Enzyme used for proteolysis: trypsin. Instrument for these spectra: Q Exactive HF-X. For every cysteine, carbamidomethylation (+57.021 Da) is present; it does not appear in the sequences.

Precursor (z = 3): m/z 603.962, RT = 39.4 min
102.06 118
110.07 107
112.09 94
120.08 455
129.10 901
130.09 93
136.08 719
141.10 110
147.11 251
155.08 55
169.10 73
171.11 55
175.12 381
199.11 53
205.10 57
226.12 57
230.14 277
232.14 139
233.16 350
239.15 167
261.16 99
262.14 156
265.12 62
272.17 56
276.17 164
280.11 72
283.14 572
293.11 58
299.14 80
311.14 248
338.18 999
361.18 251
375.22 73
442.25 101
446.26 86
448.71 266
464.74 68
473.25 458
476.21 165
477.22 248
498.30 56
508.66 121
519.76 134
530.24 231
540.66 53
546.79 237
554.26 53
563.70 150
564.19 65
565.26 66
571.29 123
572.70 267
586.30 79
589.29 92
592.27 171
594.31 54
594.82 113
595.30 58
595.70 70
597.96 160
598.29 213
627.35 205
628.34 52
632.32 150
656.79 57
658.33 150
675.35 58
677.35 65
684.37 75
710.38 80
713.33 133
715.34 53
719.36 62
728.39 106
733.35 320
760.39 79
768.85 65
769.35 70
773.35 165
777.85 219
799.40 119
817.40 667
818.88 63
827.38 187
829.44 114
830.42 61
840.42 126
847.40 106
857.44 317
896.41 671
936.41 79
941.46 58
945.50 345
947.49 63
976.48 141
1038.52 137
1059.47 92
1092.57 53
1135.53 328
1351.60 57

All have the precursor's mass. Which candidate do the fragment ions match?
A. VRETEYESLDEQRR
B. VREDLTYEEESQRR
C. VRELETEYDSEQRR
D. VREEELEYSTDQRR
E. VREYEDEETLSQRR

C, VRELETEYDSEQRR.

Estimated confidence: 0.99
Marked peaks: 102.06 -> imm E, 112.09 -> imm R-NH3, 120.08 -> b2-NH3++, 136.08 -> imm Y, 175.12 -> y1, 230.14 -> y3++, 239.15 -> b2-NH3, 338.18 -> y5++, 442.25 -> y3-NH3, 477.22 -> y7++, 498.30 -> b4, 592.27 -> y9++, 597.96 -> p-H2O+++, 598.29 -> p-NH3+++, 627.35 -> b5, 656.79 -> y10++, 658.33 -> y5-NH3, 675.35 -> y5, 710.38 -> b6-H2O, 713.33 -> y11++, 728.39 -> b6, 768.85 -> y12-H2O++, 769.35 -> y12-H2O++ 13C, 773.35 -> y6-NH3, 777.85 -> y12++, 829.44 -> a7, 857.44 -> b7, 936.41 -> y7-NH3, 1135.53 -> b9, 1351.60 -> b11
Likely co-fragmented peptide: IFKGQGEALDK (2+), giving 147.11 -> y1, 261.16 -> b2, 262.14 -> y2, 375.22 -> y3, 446.26 -> y4, 632.32 -> y6, 760.39 -> y7, 817.40 -> y8, 945.50 -> y9, 1092.57 -> y10